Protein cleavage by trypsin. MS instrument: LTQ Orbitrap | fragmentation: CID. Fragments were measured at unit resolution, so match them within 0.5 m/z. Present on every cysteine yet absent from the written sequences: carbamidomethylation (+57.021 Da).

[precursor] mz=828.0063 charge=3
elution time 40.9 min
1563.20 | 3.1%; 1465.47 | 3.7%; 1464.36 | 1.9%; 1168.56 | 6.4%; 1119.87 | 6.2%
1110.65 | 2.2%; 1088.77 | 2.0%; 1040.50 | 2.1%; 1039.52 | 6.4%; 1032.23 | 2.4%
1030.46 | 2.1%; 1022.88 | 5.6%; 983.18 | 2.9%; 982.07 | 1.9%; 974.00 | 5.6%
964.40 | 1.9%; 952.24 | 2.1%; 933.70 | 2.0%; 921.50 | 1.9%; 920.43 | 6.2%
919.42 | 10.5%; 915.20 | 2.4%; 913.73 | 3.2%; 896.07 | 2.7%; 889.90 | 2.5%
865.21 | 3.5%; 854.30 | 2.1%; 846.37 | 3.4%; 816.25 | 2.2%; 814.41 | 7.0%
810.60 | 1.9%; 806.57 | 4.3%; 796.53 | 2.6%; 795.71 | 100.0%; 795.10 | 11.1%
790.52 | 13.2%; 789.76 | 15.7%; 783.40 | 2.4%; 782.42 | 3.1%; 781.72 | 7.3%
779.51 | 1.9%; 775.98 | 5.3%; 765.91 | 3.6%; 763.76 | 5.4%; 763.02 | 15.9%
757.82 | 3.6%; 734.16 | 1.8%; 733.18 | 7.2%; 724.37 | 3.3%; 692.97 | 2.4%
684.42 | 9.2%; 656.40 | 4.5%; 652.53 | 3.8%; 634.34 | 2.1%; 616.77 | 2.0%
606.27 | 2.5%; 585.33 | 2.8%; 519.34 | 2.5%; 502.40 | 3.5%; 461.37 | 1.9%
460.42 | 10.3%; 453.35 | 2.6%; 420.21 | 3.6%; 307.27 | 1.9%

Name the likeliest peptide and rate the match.
LRADSIS(ph)EEADS(ph)EPESSVLCK, probable, 95%

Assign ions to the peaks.
420.21 = y3 | 460.42 = y8++ | 519.34 = y4 | 585.33 = b11-H3PO4++ | 606.27 = y5 | 634.34 = b11++ | 652.53 = y12-H3PO4++ | 656.40 = b6 | 733.18 = b13-H3PO4++ | 765.91 = y13++ | 795.71 = parent-H3PO4+++ | 846.37 = b15-H3PO4++ | 854.30 = b8-H3PO4 | 889.90 = b16-H3PO4++ | 913.73 = y15++ | 919.42 = y8 | 920.43 = y8 iso1 | 933.70 = b17-H3PO4++ | 952.24 = b8 | 983.18 = b18-H3PO4++ | 1030.46 = y9-H2O | 1039.52 = b19-H3PO4++ | 1168.56 = b20++ | 1465.47 = b13-H3PO4

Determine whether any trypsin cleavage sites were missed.
The number of missed sites is 1: after R2.